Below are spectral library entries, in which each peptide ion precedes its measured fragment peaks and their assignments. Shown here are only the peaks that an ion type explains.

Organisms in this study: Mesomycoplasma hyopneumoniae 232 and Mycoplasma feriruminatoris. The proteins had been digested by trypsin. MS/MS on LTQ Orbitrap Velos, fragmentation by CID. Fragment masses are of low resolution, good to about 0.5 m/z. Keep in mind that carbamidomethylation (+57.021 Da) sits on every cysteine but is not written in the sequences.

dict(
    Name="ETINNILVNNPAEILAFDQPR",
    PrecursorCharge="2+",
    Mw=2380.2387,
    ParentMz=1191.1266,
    peakList={
    400.23: (14, "y3"),
    515.18: (22, "y4"),
    662.31: (38, "y5"),
    667.33: (26, "b6-H2O"),
    733.36: (52, "y6"),
    734.37: (11, "y6+i"),
    846.47: (45, "y7"),
    847.46: (19, "y7+i"),
    879.50: (13, "b8-H2O"),
    897.59: (8, "b8"),
    959.49: (33, "y8"),
    960.50: (10, "y8+i"),
    1088.65: (14, "y9"),
    1108.62: (11, "b10-NH3"),
    1125.63: (10, "b10"),
    1256.76: (93, "y11"),
    1257.71: (53, "y11+i"),
    1370.82: (46, "y12"),
    1371.84: (33, "y12+i"),
    1484.74: (100, "y13"),
    1485.76: (73, "y13+i"),
    1518.82: (9, "b14-NH3"),
    1535.96: (12, "b14"),
    1536.81: (11, "b14+i"),
    1583.82: (47, "y14"),
    1584.85: (40, "y14+i"),
    1631.93: (11, "b15-NH3"),
    1648.98: (12, "b15"),
    1649.93: (10, "b15+i"),
    1697.06: (44, "y15"),
    1697.99: (36, "y15+i"),
    1720.03: (12, "b16"),
    1721.15: (9, "b16+i"),
    1850.03: (9, "b17-NH3"),
    1982.10: (13, "b18"),
    1983.19: (12, "b18+i")
}
)
ID confidence: 99%